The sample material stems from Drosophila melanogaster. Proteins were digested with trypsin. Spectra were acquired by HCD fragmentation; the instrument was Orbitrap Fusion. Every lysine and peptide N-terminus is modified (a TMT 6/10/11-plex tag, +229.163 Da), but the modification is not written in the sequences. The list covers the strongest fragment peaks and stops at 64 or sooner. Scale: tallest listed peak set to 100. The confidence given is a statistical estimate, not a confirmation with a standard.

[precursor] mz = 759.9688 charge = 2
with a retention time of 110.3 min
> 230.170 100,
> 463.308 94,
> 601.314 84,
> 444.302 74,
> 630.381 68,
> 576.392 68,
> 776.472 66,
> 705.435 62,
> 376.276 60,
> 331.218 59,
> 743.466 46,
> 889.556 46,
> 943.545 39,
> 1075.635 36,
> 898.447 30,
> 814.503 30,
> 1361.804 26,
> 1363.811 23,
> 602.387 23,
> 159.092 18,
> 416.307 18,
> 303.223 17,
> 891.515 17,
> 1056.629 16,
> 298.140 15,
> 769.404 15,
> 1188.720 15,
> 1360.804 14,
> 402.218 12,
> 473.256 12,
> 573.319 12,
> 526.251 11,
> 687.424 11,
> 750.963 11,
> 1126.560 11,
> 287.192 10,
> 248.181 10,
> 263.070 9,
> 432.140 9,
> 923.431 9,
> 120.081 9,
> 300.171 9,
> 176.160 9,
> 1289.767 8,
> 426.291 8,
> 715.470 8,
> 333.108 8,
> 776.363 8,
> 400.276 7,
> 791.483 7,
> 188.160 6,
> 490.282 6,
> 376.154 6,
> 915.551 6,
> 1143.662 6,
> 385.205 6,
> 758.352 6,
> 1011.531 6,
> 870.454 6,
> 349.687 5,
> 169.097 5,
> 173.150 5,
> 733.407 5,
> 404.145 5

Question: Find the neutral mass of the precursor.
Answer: The value is 1517.923 Da, the product of (m/z − 1.00728) and 2.

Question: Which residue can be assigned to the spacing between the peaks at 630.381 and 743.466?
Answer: They sit 113.085 apart, and that matches leucine or isoleucine (L/I) (residue mass 113.084).

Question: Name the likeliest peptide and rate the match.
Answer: {"TLWLAELSK": "high, 99%"}

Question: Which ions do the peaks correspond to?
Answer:
* 376.276 = y1
* 463.308 = y2
* 576.392 = y3
* 705.435 = y4
* 776.472 = y5
* 889.556 = y6
* 1075.635 = y7
* 1188.720 = y8
* 331.218 = b1
* 444.302 = b2
* 630.381 = b3
* 743.466 = b4
* 814.503 = b5
* 943.545 = b6
* 1056.629 = b7
* 1143.662 = b8
* 687.424 = y4-H2O
* 426.291 = b2-H2O
* 303.223 = a1
* 416.307 = a2
* 602.387 = a3
* 715.470 = a4
* 915.551 = a6
* 750.963 = prec-H2O²⁺
* 300.171 = internal-LW
* 159.092 = imm W
* 230.170 = tag ion

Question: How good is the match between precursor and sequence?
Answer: Error in ppm: +0.5 (calculated m/z 759.9684).

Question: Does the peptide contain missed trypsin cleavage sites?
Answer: No missed cleavages.

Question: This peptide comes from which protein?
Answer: FERM, ARHGEF and pleckstrin domain-containing protein 1 (Cdep, Q2M1E6), residues 949 to 957.